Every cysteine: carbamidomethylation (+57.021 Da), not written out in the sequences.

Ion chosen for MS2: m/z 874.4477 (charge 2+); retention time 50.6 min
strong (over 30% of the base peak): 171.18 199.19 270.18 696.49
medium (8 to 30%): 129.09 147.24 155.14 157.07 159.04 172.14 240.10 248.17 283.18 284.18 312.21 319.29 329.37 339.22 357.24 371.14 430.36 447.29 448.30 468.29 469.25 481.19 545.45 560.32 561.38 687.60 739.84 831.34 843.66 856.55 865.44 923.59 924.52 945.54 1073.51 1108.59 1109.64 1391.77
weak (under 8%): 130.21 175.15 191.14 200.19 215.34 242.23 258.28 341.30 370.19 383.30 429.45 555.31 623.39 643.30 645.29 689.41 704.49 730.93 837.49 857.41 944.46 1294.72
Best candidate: VVASPGQ(deam)GQSFEIQATK
Posterior probability: 0.85
Competing matches: VVASPGQGQ(deam)SFEIQATK, 0.05
Mass error: +1.2 ppm | Intensity explained: 54% | Measured neutral mass: 1746.881 Da
Ions assigned (first sequence): 129.09 y1-H2O, 147.24 y1, 171.18 a2, 199.19 b2, 242.23 a3, 248.17 y2, 270.18 b3, 319.29 y3, 339.22 b4-H2O, 357.24 b4, 430.36 y4-NH3, 447.29 y4, 560.32 y5, 623.39 b7-NH3, 689.41 y6, 696.49 y13^2, 730.93 y14-H2O^2, 739.84 y14^2, 865.44 p-H2O^2, 923.59 y8, 1108.59 y10, 1294.72 y12, 1391.77 y13

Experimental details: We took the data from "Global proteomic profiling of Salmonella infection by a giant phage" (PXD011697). organism=Salmonella phage SPN3US. Conditions of this sample: material: cells; medium: M9CA medium with glucose. Protein cleavage by trypsin. For these measurements the instrument was Orbitrap Fusion Lumos. Fragment tolerance: 0.5 m/z.